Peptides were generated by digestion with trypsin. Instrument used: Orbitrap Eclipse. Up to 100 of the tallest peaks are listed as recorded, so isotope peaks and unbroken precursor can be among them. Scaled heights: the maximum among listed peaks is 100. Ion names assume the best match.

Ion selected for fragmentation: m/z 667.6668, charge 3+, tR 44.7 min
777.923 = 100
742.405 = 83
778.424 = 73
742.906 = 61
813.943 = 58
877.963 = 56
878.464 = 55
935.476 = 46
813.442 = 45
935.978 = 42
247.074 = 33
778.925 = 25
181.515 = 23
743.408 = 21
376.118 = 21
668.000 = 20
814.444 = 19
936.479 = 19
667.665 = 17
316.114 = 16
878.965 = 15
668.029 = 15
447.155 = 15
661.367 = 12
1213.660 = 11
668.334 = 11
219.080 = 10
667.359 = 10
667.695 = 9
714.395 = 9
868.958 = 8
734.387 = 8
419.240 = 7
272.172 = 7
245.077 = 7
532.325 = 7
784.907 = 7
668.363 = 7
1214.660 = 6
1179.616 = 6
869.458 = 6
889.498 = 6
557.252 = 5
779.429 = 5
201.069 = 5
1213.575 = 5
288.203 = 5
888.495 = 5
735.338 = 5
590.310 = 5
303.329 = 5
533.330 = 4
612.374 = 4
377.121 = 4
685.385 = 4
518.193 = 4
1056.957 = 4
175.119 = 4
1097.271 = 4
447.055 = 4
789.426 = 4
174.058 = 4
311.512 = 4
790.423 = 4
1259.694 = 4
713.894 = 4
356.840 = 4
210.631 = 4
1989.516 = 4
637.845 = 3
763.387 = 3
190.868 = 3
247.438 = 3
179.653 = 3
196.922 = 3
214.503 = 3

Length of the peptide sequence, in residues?
It has 18 residues.

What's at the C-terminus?
R (arginine).

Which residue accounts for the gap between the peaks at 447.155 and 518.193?
The separation is 71.038, consistent with alanine (A) at residue mass 71.037.

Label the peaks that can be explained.
y(1) +R = 175.12, y(2) +P = 272.17, y(3) +F = 419.24, y(4) +I = 532.33, y(5) +E = 661.37, y(6) +Q = 789.43, y(7) +V = 888.50, y(10) +PVE = 1213.66, y(11)++ +R = 685.39, y(12)++ +G = 713.89, y(13)++ +G = 742.41, y(14)++ +A = 777.92, y(15)++ +A = 813.44, y(16)++ +E = 877.96, y(17)++ +D = 935.48, b(2) +MD = 247.07, b(3) +E = 376.12, b(4) +A = 447.16, b(5) +A = 518.19, b(11)++ = 557.25, b(14)++ +VQE = 735.34, y(16)-H2O++ = 868.96, a(2) = 219.08, parent+++ = 667.67, internal DE = 245.08, internal DEA = 316.11, b(3) M+1 = 377.12, y(4) M+1 = 533.33, parent+++ M+1 = 668.00, parent+++ M+2 = 668.33, y(13)++ M+1 = 742.91, y(13)++ M+2 = 743.41, y(14)++ M+1 = 778.42, y(14)++ M+2 = 778.93, y(14)++ M+3 = 779.43, y(6) M+1 = 790.42, y(15)++ M+1 = 813.94, y(15)++ M+2 = 814.44, y(16)-H2O++ M+1 = 869.46, y(16)++ M+1 = 878.46, y(16)++ M+2 = 878.97, y(17)++ M+1 = 935.98, y(17)++ M+2 = 936.48, y(10) M+1 = 1214.66

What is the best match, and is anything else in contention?
MDEAAGGRPVEVQEIFPR
P(correct): 0.99

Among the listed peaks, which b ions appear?
b2, b3, b4, b5, b11 and b14.

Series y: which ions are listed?
y1, y2, y3, y4, y5, y6, y7, y10, y11, y12, y13, y14, y15, y16 and y17.

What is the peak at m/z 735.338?
Peak at m/z 735.338, assigned b(14)++: the first 14 residues (MDEAAGGRPVEVQE), charge 2+.

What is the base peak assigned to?
The m/z 777.923 peak is y(14)++, meaning the last 14 residues (AGGRPVEVQEIFPR), charge 2+.